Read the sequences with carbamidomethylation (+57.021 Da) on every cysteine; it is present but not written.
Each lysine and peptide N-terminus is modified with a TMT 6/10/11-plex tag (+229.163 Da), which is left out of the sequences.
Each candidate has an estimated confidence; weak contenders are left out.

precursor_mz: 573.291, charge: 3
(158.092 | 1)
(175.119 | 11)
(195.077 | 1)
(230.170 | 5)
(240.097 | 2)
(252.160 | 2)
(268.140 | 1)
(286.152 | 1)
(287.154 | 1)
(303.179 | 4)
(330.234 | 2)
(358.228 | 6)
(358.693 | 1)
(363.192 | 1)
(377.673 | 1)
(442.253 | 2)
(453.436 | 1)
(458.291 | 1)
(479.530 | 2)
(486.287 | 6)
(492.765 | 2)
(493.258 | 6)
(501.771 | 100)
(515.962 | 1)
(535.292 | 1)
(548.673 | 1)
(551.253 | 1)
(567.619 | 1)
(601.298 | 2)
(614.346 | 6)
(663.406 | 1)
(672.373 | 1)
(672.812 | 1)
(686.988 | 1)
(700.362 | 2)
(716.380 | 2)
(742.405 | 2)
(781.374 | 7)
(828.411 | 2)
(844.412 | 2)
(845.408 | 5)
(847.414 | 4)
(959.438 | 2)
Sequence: QQQQMEQERQR, 99%
Elemental formula: C65[13C]4H117N24[15N]O24S | Calculated monoisotopic mass: 1716.8529 Da | Share of listed intensity explained: 26% | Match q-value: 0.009 | Measured neutral mass: 1716.851 Da | Stretches of unproven order: M5-E6, Q7-R9
Peak identities:
158.092	y1-NH3
175.119	y1
230.170	tag ion
286.152	y2-NH3
303.179	y2
330.234	a1
358.228	b1
358.693	y5(2+)
442.253	y3-NH3
458.291	a2
486.287	b2
567.619	precursor-NH3(3+)
614.346	b3
716.380	y5
742.405	b4
959.438	y7-NH3

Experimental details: Sampled organism(s): Homo sapiens. Sample conditions: material: lung tissue; clinical group: never-smoker lung adenocarcinoma without EGFR or ALK alteration; extract: tryptic peptides, high-pH reversed-phase fraction, global proteome; fraction: 7. The enzyme used for digestion was trypsin. MS instrument: Q Exactive | fragmentation: HCD.